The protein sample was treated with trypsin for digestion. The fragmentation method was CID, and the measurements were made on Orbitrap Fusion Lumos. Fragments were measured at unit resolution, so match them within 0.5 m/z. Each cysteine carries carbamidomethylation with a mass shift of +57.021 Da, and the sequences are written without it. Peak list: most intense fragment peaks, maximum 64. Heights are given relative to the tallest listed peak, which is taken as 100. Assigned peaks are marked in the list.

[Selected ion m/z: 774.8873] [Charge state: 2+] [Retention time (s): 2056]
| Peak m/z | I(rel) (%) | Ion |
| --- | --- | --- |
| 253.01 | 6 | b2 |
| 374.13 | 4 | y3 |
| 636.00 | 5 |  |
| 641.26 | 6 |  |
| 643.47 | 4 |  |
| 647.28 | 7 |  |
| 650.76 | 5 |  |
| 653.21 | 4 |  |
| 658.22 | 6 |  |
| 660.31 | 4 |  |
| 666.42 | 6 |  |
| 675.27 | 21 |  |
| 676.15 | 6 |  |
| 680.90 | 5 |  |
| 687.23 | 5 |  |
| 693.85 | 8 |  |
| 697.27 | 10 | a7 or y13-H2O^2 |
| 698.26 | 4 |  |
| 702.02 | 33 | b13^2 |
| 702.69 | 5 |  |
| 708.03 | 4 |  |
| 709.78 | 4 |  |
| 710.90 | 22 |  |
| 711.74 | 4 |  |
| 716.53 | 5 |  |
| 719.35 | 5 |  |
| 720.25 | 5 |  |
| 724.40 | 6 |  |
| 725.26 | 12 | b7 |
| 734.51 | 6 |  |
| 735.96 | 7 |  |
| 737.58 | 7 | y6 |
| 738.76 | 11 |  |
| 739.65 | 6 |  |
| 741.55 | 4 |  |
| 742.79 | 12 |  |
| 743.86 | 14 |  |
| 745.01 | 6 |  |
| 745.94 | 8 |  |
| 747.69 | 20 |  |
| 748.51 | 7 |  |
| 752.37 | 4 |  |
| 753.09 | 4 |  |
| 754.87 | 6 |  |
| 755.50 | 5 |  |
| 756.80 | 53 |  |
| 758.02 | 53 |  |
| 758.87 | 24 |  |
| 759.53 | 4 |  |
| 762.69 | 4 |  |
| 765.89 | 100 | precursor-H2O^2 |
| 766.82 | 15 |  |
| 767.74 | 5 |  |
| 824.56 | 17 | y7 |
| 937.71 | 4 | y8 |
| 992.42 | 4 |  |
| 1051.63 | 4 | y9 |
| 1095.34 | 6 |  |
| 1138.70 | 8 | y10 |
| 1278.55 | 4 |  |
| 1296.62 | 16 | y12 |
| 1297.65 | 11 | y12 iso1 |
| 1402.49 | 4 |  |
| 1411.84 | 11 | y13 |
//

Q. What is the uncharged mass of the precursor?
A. (m/z − 1.00728) × 2 = 1547.760 Da.

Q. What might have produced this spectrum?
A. HDSASNISYSLNIK (confidence 0.99)

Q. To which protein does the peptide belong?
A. Collagenase ColG (colG, Q9X721, Hathewaya histolytica), residues 987 to 1000.

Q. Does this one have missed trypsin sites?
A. No site was missed.

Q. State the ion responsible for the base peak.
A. At m/z 765.89: precursor-H2O^2, corresponding to the whole peptide after loss of water.